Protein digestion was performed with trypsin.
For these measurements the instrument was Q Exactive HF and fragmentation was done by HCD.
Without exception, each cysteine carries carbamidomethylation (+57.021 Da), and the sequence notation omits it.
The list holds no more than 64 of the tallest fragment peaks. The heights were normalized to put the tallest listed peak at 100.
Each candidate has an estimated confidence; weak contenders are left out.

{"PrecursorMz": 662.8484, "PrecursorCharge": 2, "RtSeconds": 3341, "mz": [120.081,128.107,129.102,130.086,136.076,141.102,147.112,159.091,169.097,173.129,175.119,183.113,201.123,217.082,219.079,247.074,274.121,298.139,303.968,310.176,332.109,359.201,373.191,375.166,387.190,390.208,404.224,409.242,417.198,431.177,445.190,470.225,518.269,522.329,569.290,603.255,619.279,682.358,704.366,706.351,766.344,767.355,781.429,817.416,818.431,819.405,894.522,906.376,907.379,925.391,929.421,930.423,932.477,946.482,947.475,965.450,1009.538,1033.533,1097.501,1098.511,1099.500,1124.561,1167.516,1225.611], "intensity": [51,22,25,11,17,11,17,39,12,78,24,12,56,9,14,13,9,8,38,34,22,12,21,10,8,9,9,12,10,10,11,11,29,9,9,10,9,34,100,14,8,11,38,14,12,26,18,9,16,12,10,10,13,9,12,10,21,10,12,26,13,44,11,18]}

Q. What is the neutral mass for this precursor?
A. It is 1323.682 Da, since (m/z − 1.00728) × 2 gives that value.

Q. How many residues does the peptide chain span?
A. Residues: 11.

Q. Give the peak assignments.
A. 147.112: y1 +K, 310.176: y2 +Y, 409.242: y3 +V, 522.329: y4 +L, 682.358: y5 +C, 781.429: y6 +V, 1009.538: y8 +DL, 1124.561: y9 +D, 1225.611: y10 +T, 201.123: b2 +VT, 431.177: b4 +DD, 129.102: y1-H2O, 130.086: y1-NH3, 183.113: b2-H2O, 298.139: b3-H2O, 173.129: a2, 332.109: internal-TDD, 373.191: internal-LVC, 445.190: internal-TDDL, 136.076: imm. Y

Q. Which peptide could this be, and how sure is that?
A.
1. VTDDLVCLVYK	0.99

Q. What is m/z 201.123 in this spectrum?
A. At m/z 201.123: b2, corresponding to the first 2 residues (VT), charge 1+.